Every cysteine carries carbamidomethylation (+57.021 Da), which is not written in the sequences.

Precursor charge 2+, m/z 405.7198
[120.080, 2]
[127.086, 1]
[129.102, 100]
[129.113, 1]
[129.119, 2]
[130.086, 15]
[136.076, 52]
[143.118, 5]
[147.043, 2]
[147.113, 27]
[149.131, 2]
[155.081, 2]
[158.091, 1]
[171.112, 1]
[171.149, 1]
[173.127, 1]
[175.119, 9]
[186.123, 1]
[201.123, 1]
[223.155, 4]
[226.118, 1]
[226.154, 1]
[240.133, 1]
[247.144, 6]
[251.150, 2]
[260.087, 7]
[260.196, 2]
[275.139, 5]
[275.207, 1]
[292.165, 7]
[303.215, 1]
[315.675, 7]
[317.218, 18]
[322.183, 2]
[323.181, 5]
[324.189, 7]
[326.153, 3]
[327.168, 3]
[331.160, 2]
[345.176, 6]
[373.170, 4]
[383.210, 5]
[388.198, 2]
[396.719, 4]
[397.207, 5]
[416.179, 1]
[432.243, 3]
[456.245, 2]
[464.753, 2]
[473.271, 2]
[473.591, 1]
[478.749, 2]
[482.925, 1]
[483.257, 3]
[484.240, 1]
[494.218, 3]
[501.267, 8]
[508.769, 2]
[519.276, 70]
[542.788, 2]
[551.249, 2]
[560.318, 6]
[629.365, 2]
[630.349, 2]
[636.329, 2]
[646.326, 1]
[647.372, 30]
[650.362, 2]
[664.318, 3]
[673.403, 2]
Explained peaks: y1 +K = 147.113 | y2 +I = 260.196 | y3 +G = 317.218 | y4 +D = 432.243 | y5 +S = 519.276 | y6 +K = 647.372 | y6 2+ = 324.189 | b2 +YK = 292.165 | b5 +SDG = 551.249 | y1-H2O = 129.102 | y1-NH3 = 130.086 | y5-H2O = 501.267 | y6-H2O = 629.365 | y6-NH3 = 630.349 | y6-NH3 2+ = 315.675 | b2-NH3 = 275.139 | parent-H2O 2+ = 396.719 | parent-NH3 2+ = 397.207 | int GI-CO = 143.118 | int GI = 171.112 | int SDG = 260.087 | int KSD = 331.160 | int SDGI = 373.170 | imm. Y = 136.076
Possible peptides:
1. YKSDGIK	almost certain, 99%
Mods: none | Theoretical neutral mass: 809.4283 Da | Precursor mass error: -4.0 ppm | Matched intensity: 78% | Bonds covered: 6 of 6 | Precursor neutral mass: 809.425 Da | Stretches of unproven order: none

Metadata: This one is from Homo sapiens. Proteolysis was carried out with trypsin. MS instrument: Orbitrap Fusion Lumos | fragmentation: HCD.